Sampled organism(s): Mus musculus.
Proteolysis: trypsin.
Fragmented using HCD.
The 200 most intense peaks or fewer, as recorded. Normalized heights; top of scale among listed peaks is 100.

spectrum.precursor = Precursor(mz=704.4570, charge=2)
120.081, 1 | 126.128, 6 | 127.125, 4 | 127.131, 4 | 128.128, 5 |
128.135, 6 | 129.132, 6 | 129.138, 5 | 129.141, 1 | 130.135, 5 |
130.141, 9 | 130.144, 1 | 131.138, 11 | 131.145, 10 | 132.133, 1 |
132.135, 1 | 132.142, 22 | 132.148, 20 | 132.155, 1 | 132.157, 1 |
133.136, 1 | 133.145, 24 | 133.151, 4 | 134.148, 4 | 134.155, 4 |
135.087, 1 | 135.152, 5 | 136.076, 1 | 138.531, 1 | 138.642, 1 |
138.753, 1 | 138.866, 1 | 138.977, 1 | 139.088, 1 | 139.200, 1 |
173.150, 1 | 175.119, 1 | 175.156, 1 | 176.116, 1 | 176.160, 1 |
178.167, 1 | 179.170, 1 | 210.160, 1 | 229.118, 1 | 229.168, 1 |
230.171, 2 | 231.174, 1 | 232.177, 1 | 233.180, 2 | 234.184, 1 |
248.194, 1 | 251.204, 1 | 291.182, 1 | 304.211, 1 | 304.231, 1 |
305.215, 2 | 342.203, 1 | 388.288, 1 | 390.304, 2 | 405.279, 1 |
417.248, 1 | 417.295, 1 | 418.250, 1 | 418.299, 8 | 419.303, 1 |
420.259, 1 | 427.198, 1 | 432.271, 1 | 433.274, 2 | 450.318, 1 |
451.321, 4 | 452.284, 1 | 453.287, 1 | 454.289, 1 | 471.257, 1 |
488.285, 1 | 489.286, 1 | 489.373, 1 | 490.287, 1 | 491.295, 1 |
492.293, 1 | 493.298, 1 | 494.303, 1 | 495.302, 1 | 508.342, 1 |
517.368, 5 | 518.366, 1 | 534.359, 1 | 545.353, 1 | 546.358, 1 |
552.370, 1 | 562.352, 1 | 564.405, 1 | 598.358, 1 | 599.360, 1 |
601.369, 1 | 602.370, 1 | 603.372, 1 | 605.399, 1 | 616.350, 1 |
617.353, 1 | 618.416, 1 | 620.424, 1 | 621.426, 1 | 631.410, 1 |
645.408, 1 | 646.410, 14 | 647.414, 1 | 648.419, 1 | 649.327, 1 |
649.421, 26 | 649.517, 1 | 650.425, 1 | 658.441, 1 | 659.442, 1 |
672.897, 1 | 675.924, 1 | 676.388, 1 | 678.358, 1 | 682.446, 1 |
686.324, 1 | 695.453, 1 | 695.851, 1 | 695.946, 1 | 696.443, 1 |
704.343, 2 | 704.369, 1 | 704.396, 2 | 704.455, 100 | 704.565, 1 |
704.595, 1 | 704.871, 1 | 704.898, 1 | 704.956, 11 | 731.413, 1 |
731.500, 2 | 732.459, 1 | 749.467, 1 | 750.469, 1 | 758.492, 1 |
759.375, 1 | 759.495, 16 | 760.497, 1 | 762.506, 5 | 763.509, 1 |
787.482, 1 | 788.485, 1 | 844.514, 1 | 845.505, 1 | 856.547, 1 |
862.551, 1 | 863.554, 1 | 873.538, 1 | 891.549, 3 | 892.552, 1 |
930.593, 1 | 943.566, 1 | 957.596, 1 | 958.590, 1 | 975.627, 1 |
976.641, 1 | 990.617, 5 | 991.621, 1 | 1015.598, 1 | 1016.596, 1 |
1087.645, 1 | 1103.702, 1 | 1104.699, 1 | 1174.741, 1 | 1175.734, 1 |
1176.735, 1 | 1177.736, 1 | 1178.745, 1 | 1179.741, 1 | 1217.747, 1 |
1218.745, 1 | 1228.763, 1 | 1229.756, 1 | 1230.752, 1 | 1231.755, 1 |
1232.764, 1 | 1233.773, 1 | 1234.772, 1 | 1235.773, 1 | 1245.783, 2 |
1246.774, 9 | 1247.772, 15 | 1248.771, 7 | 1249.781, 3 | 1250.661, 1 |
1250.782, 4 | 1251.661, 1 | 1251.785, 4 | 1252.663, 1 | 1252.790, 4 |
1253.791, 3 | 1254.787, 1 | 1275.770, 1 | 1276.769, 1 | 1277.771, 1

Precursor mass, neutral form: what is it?
The neutral mass is 1406.899 Da, from (m/z − 1.00728) × 2.

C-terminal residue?
K, that is, lysine.

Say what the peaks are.
451.321 -> y1 +K(+304.21), 552.370 -> y2 +T, 649.421 -> y3 +P, 762.506 -> y4 +I, 891.549 -> y5 +E, 990.617 -> y6 +V, 418.299 -> b1 +(+304.21)-L, 517.368 -> b2 +V, 646.410 -> b3 +E, 759.495 -> b4 +I, 856.547 -> b5 +P, 957.596 -> b6 +T, 534.359 -> y2-H2O, 631.410 -> y3-H2O, 873.538 -> y5-H2O, 390.304 -> a1, 489.373 -> a2, 618.416 -> a3, 731.500 -> a4, 695.453 -> p-H2O 2+, 695.946 -> p-NH3 2+, 704.455 -> p 2+, 229.118 -> int. VE, 342.203 -> int. VEI, 305.215 -> intact tag, 126.128 -> reporter ion, 127.125 -> reporter ion, 127.131 -> reporter ion, 128.128 -> reporter ion, 128.135 -> reporter ion, 129.132 -> reporter ion, 129.138 -> reporter ion, 129.141 -> reporter ion, 130.135 -> reporter ion, 130.141 -> reporter ion, 130.144 -> reporter ion, 131.138 -> reporter ion, 131.145 -> reporter ion, 132.133 -> reporter ion, 132.135 -> reporter ion, 132.142 -> reporter ion, 132.148 -> reporter ion, 132.155 -> reporter ion, 133.136 -> reporter ion, 133.145 -> reporter ion, 133.151 -> reporter ion, 134.148 -> reporter ion, 134.155 -> reporter ion, 135.152 -> reporter ion, 419.303 -> b1 iso1, 647.414 -> b3 iso1, 648.419 -> b3 iso2, 650.425 -> y3 iso1, 696.443 -> p-NH3 2+ iso1, 760.497 -> b4 iso1, 763.509 -> y4 iso1, 892.552 -> y5 iso1, 991.621 -> y6 iso1

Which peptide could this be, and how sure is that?
* (+304.21)-LVEIPTK(+304.21) (99%)

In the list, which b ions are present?
b1, b2, b3, b4, b5 and b6.

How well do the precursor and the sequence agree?
Theory gives m/z 704.4570; the error is then 0.0 ppm.

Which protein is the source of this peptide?
Regulator of G-protein signaling 9 (Rgs9, O54828), residues 284 to 290.